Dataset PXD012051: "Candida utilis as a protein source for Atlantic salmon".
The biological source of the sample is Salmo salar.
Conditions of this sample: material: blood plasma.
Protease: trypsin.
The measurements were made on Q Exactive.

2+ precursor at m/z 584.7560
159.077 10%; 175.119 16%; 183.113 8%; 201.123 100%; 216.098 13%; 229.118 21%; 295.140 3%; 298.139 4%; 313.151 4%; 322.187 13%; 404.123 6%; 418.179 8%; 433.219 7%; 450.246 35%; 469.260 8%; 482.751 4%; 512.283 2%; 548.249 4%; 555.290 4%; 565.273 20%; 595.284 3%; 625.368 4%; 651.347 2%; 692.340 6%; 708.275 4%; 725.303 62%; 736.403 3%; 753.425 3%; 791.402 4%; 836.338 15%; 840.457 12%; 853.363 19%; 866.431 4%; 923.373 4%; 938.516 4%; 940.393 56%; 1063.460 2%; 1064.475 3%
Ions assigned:
175.119,y1 +R
322.187,y2 +F
450.246,y3 +Q
565.273,y4 +D
725.303,y5 +C[Carbamidomethyl]
853.363,y6 +Q
940.393,y7 +S
229.118,b2 +DL
433.219,y3-NH3
548.249,y4-NH3
708.275,y5-NH3
836.338,y6-NH3
418.179,y6-H2O++
923.373,y7-NH3
298.139,b3-H2O
201.123,a2
216.098,internal-SQ
404.123,internal-QC[Carbamidomethyl]D
Leading candidate: DLSQC[Carbamidomethyl]DQFR [high]
Mods: carbamidomethylation on C5
Explained intensity: 82%
Backbone bonds with an ion: 7 of 8
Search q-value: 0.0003
Protein match: Apolipoprotein B-100 (apoba, A0A1S3SQ44)
Protein positions: 196-204
Species: Salmo salar
Order not fixed by the main ion series: D1-L2